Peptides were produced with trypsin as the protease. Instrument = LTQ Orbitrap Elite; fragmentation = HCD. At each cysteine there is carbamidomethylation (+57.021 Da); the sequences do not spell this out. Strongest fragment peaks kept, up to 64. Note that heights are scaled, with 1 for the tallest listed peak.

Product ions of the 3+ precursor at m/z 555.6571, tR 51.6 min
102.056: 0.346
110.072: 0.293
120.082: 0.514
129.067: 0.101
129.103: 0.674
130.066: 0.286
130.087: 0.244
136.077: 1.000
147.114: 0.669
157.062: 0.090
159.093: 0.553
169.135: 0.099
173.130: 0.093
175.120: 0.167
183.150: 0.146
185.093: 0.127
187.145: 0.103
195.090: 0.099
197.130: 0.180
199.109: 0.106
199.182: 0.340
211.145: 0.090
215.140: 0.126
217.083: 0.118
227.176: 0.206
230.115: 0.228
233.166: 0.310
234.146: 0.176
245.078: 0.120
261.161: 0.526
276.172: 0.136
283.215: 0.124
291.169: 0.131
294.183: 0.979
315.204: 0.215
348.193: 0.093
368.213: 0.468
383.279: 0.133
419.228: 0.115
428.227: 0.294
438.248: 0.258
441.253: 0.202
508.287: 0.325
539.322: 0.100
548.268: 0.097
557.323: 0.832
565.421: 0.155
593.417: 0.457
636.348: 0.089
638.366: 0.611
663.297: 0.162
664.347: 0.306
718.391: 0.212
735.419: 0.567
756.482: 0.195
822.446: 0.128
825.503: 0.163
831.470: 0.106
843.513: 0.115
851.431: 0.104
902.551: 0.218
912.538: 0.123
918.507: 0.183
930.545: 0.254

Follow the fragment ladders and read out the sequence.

The precursor at m/z 555.6571, charge 3+, has a neutral mass of 1663.949 Da.

y ladder (C-terminus first), start = water + proton (19.018):
y1 147.114: +128.096 = K
y2 234.146: +87.032 = S
y3 291.169: +57.023 = G
y4 428.227: +137.058 = H
y6 638.366: +210.139 = a gap (could be L/I + P, in either order)
y7 735.419: +97.053 = P
y8 822.446: +87.027 = S
From the final y ion to the whole peptide (MH+): 842.51 = a gap, left open

The b-ion series, read from the N-terminus, with a start of 1.007 (one proton):
b2 227.176: +226.169 = maybe L/I + L/I
b3 383.279: +156.103 = R
b5 593.417: +210.138 = a gap (could be L/I + P, in either order)
b6 756.482: +163.065 = Y
b7 843.513: +87.031 = S
b8 930.545: +87.032 = S

Reading, N- to C-terminus: <gap 226.169>R<gap 210.138>YSSP<gap 210.139>HGSK (unresolved stretches are given as masses).

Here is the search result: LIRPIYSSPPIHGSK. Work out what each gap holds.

- LI: calculated 226.168, observed 226.169
- PI: calculated 210.137, observed 210.138
- PI: calculated 210.137, observed 210.139
Total: 1663.941 Da calculated, 1663.949 Da from the precursor.

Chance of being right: 99%
What each peak is: immonium H (110.072); y1-H2O (129.103); y1-NH3 (130.087); immonium Y (136.077); y1 (147.114); internal-PI-CO (183.150); internal-SP (185.093); internal-HG (195.090); a2 (199.182); internal-PI (211.145); b2 (227.176); y2 (234.146); y3 (291.169); y7²⁺ (368.213); b3 (383.279); y4 (428.227); a5 (565.421); b5 (593.417); y6 (638.366); y7-NH3 (718.391); y7 (735.419); b6 (756.482); y8 (822.446); b7-H2O (825.503); b7 (843.513); a8 (902.551); b8-H2O (912.538); b8 (930.545)